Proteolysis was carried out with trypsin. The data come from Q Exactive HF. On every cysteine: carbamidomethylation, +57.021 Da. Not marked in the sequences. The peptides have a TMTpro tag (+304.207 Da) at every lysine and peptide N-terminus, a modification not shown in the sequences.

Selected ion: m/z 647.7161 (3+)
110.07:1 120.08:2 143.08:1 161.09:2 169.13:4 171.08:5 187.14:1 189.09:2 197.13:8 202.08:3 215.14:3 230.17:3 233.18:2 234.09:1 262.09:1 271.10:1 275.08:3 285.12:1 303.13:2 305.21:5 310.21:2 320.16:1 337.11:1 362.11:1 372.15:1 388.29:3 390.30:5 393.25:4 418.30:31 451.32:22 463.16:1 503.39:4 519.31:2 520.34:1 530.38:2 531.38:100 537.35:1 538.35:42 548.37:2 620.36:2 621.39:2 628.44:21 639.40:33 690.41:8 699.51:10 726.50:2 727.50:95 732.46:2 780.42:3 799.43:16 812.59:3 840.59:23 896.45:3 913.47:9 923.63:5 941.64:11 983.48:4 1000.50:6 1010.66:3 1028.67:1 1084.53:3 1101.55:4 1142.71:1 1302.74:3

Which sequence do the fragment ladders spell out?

The precursor m/z of 647.7161 at charge 3+ translates to a neutral mass of 1940.126 Da.

y series (read from the C-terminus; start 19.018, water plus a proton):
y1 451.32: +432.30 = K(+304.21)
y2 538.35: +87.03 = S
y3 639.40: +101.05 = T
y4 799.43: +160.03 = C(+57.02)
y5 913.47: +114.04 = N
y6 1000.50: +87.03 = S
y7 1101.55: +101.05 = T
MH+ - last y ion: 839.58 = unidentified residues

b ladder (N-terminus first), start = proton (1.007):
b1 418.30: +417.29 = L/I with the terminal +304.21
b2 531.38: +113.08 = L/I
b3 628.44: +97.06 = P
b4 727.50: +99.06 = V
b5 840.59: +113.09 = L/I
b6 941.64: +101.05 = T
b7 1028.67: +87.03 = S
b8 1142.71: +114.04 = N
b9 1302.74: +160.03 = C(+57.02)
The last b ion falls 620.38 short of MH+ minus water, which corresponds to unidentified residues

The sequence assigned to this spectrum is LIPVITSNCTSK, and its computed mass is 1940.126 Da. Telling L from I takes more than these masses.

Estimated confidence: 0.99
Assignments: [(161.09, "int TS-CO"), (169.13, "int PV-CO"), (171.08, "int TS-H2O"), (187.14, "int IT-CO"), (189.09, "int TS"), (197.13, "int PV"), (202.08, "int SN"), (215.14, "int IT"), (234.09, "int CT-CO"), (262.09, "int CT"), (275.08, "int NC"), (285.12, "int TSN-H2O"), (303.13, "int TSN"), (305.21, "intact tag"), (310.21, "int IPV"), (362.11, "int SNC"), (390.30, "a1"), (418.30, "b1"), (451.32, "y1"), (463.16, "int TSNC"), (503.39, "a2"), (520.34, "y2-H2O"), (531.38, "b2"), (538.35, "y2"), (621.39, "y3-H2O"), (628.44, "b3"), (639.40, "y3"), (699.51, "a4"), (727.50, "b4"), (799.43, "y4"), (812.59, "a5"), (840.59, "b5"), (896.45, "y5-NH3"), (913.47, "y5"), (923.63, "b6-H2O"), (941.64, "b6"), (983.48, "y6-NH3"), (1000.50, "y6"), (1010.66, "b7-H2O"), (1028.67, "b7"), (1084.53, "y7-NH3"), (1101.55, "y7"), (1142.71, "b8"), (1302.74, "b9")]